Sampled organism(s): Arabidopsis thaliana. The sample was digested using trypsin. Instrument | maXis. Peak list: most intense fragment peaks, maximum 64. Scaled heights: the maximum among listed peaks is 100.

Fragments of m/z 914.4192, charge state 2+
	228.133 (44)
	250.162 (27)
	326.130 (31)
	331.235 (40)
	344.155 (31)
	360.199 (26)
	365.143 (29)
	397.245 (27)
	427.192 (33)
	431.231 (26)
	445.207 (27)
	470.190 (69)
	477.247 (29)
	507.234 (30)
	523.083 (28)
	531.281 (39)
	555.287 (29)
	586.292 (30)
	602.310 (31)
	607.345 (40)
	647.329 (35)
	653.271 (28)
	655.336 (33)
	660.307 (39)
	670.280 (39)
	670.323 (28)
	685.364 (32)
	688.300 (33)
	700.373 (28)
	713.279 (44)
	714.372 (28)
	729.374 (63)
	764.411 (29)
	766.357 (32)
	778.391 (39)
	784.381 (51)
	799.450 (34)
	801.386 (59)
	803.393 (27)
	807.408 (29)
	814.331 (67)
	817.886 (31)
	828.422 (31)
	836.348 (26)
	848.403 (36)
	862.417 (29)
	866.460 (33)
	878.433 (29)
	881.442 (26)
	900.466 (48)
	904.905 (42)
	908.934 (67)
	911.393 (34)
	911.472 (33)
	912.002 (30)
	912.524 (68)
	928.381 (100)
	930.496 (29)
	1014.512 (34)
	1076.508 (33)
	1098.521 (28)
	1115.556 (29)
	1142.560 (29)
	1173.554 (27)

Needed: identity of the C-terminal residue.
Tyrosine, Y.

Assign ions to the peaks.
326.130 y3, 470.190 y5, 713.279 y7, 814.331 y8, 928.381 y9, 344.155 b4, 445.207 b5, 688.300 b7, 801.386 b8, 900.466 b9, 1014.512 b10, 1115.556 b11, 365.143 y4-H2O, 427.192 b5-H2O, 1098.521 b11-NH3, 660.307 a7

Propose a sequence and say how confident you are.
SQGATGWLVNTGWSGGSY
P(correct): 99%
Next best: n/a